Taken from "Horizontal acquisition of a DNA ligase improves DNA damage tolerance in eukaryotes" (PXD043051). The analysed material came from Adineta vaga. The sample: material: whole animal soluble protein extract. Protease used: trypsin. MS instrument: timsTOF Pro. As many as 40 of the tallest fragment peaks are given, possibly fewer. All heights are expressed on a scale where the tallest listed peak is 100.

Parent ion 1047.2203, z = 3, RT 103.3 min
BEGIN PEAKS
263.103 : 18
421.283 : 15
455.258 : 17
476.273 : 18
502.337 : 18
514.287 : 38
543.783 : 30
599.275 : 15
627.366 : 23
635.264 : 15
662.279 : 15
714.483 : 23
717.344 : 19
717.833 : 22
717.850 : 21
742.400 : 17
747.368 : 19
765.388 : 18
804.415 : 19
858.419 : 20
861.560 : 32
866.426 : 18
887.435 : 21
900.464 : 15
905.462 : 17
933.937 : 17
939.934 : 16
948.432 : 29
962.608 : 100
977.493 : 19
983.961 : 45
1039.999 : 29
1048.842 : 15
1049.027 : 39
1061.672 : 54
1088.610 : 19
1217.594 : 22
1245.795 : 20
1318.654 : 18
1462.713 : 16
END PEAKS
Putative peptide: VEFRPSELQMTDFENAALVTFIVLLTR
P(correct): 90%
PTMs: none
Error: -1.0 ppm
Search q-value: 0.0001
Stretches of unproven order: V1-Q9, F13-A16, A17-L18, I22-V23, L24-R27
Labelled peaks:
int DF	263.103
y4	502.337
b9++	543.783
y6	714.483
b12++	717.344
b12++ iso1	717.850
y7	861.560
y8	962.608
b18++	1039.999
y9	1061.672
b10	1217.594
y11	1245.795
b11	1318.654